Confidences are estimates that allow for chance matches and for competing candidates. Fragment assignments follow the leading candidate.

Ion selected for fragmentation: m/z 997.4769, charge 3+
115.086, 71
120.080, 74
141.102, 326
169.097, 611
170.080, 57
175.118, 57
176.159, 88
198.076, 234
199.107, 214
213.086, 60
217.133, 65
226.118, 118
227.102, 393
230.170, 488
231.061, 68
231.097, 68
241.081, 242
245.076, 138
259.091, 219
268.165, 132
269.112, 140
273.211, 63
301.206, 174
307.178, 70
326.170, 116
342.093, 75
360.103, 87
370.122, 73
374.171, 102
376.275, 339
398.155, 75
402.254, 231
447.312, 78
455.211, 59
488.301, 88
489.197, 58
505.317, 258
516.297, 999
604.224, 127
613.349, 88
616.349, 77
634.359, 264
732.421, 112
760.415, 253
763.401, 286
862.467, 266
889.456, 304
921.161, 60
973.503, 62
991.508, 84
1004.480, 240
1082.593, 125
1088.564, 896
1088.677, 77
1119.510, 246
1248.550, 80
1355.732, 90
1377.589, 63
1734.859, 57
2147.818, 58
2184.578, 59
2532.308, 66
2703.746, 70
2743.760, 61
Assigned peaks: b3 516.297, y7 1088.564, int PA 169.097, intact tag 230.170, int EP 227.102, y1 376.275, int PA-CO 141.102, b6 889.456, y4 763.401, y5 862.467, y3 634.359, y2 505.317, b5 760.415, b8 1119.510, int EE-H2O 241.081, b7 1004.480, b2 402.254, int EE 259.091, int EP-CO 199.107, b1 301.206, int ED 245.076, int PAV 268.165, int PFEDD 604.224, int VPE 326.170, a5 732.421, int PFE 374.171, y10 1355.732, b4 613.349, a3 488.301, int EDD 360.103, y6 991.508, b9 1248.550, y3-H2O 616.349, int EDD-H2O 342.093, imm(F) 120.080, int EE-CO 231.097, int DD 231.061, b10 1377.589, a1 273.211, y6-H2O 973.503, int PEVE 455.211, int PFED 489.197
ID: (tmt)-ATNPFEDDEEEEPAVPEVEEEK(tmt)
How sure: 99%
Other possibilities: -
PTMs: a TMT 6/10/11-plex tag on the N-terminus and a TMT 6/10/11-plex tag on K22
Molecular formula: C123[13C]8H198N26[15N]2O51
Monoisotopic mass: 2989.3970 Da
Precursor mass error: +4.0 ppm
Explained intensity: 83%
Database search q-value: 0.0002
Measured neutral mass: 2989.409 Da

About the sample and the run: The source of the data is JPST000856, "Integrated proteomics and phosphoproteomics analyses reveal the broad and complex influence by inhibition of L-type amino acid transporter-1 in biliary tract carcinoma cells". The sample was obtained from Homo sapiens. Sample conditions: strain: KKU-213; material: biliary tract cancer cells; extract: whole proteome. Digestion protease: trypsin. MS instrument: Q Exactive.